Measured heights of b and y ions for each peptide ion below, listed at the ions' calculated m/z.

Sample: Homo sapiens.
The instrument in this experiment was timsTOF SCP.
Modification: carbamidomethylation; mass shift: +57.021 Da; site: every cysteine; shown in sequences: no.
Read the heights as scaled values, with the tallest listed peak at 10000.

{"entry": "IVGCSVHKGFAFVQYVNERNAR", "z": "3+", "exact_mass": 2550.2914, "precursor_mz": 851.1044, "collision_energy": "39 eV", "moz": [430.212, 516.300, 517.244, 575.292, 616.312, 624.826, 698.360, 753.371, 835.924, 881.466, 899.971, 938.488, 1018.035, 1021.517], "i": [7803, 2927, 7319, 9878, 5977, 7197, 8657, 10000, 6343, 2439, 9023, 2317, 3293, 7803], "assignment": ["b4", "y4", "b5", "y9++", "b6", "y10++", "y11++", "b7", "y14++", "b8", "y15++", "b9", "y17++", "y8"]}

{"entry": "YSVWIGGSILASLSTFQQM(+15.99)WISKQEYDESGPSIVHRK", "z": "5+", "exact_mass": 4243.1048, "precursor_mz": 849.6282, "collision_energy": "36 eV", "moz": [350.171, 536.250, 539.341, 555.307, 612.820, 649.334, 758.873, 763.377, 850.409, 930.466, 963.493], "i": [1895, 3940, 2576, 2122, 10000, 2500, 4773, 4924, 6289, 4773, 2349], "assignment": ["b3", "b4", "y4", "y10++", "y11++", "b5", "y13++", "b7", "b8", "y16++", "b9"]}

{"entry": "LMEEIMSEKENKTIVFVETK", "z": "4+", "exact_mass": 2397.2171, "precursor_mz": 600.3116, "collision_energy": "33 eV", "moz": [245.132, 248.160, 312.174, 361.708, 374.174, 377.203, 476.271, 503.217, 532.821, 589.843, 616.301, 623.340, 718.411, 722.408, 747.342, 782.373, 782.933, 826.449, 835.492, 891.969, 936.540, 948.511, 1013.032, 1064.635, 1077.554, 1091.511, 1178.678, 1307.721, 1435.816], "i": [1812, 5337, 1787, 2184, 1489, 4392, 5410, 2778, 223, 1787, 869, 10000, 2629, 8042, 1613, 1812, 1910, 5337, 4045, 2134, 2208, 2283, 2456, 1613, 1514, 248, 248, 992, 1564], "assignment": ["b2", "y2", "y5++", "y6++", "b3", "y3", "y4", "b4", "y9++", "y10++", "b5", "y5", "y12++", "y6", "b6", "b13++", "y13++", "y14++", "y7", "y15++", "y8", "y16++", "y17++", "y9", "y18++", "b9", "y10", "y11", "y12"]}

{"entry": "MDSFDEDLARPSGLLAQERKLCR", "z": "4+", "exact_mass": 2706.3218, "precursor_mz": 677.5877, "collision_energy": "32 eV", "moz": [247.075, 334.107, 448.234, 481.175, 576.329, 732.430, 764.425], "i": [9048, 10000, 5356, 1071, 3572, 1190, 5596], "assignment": ["b2", "b3", "y3", "b4", "y4", "y5", "y13++"]}

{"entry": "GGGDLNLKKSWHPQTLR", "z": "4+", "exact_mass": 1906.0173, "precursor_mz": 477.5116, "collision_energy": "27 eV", "moz": [288.203, 307.685, 376.214, 389.251, 400.183, 442.253, 512.770, 517.309, 576.817, 614.362, 640.865, 697.407, 751.421, 754.428, 1024.532], "i": [1786, 5713, 4358, 3643, 1857, 1857, 10000, 4072, 4785, 6714, 5645, 2856, 1929, 5859, 4429], "assignment": ["y2", "y5++", "y6++", "y3", "b5", "b9++", "y8++", "y4", "y9++", "y5", "y10++", "y11++", "y6", "y12++", "y8"]}